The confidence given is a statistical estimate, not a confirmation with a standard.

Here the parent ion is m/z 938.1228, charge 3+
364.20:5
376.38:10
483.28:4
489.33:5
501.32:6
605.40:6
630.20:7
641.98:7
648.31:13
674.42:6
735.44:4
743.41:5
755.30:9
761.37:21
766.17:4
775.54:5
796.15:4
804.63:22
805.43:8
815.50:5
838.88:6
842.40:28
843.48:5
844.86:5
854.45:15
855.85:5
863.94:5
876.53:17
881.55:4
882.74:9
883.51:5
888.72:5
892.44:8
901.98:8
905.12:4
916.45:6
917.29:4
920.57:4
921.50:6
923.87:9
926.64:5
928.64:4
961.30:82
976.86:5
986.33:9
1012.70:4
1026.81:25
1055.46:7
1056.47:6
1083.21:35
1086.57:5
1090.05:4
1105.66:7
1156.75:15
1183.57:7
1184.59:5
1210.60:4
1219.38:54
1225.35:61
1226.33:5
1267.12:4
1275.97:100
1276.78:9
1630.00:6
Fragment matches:
- 364.20: y3 +TPF
- 501.32: y4 +H
- 648.31: y5 +F
- 761.37: y6 +I
- 892.44: y7 +M
- 1055.46: y8 +Y
- 1183.57: y9 +Q
- 863.94: y14^2
- 986.33: y16^2 +PF
- 842.40: b6
- 1086.57: b8 +PF
- 815.50: b13^2
- 961.30: b15^2 +QY
- 1026.81: b16^2 +M
- 1083.21: b17^2 +I
- 1156.75: b18^2 +F
- 1225.35: b19^2 +H
- 1275.97: b20^2 +T
- 483.28: y4-H2O
- 630.20: y5-H2O
- 743.41: y6-H2O
- 804.63: y13-H2O^2
- 921.50: b7-H2O
- 843.48: b6 iso1
- 1056.47: y8 iso1
- 1184.59: y9 iso1
Ranking:
  (+229.16)-QAGNNQPFTLDDVQYMIFHTPF, very high
Modified residues: a TMT 6/10/11-plex tag on the N-terminus
Formula: C126[13C]4H187N30[15N]O37S
Theoretical neutral mass: 2811.3529 Da
Precursor mass error: -2.3 ppm
Share of listed intensity explained: 63%
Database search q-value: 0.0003
Protein match: Hydroxymethylglutaryl-CoA synthase, mitochondrial (Hmgcs2, P22791)
Protein's organism: Rattus norvegicus
Measured neutral mass: 2811.347 Da
Peptide ends: one end was not made by the enzyme
Residues whose order the peaks leave open: Q1-Q6, P7-F8, T9-V13, P21-F22

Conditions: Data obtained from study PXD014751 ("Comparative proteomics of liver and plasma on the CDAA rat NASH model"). This sample is of Rattus norvegicus origin. The sample: strain: Han Wistar (RjHan:WI); time: 12 weeks on diet; diet: CDAA and CSAA animals mixed in one TMT plex. Digestion of the proteins employed trypsin. These are CID spectra acquired on Orbitrap Fusion Lumos. The fragment scans are low resolution (about ±0.5 m/z).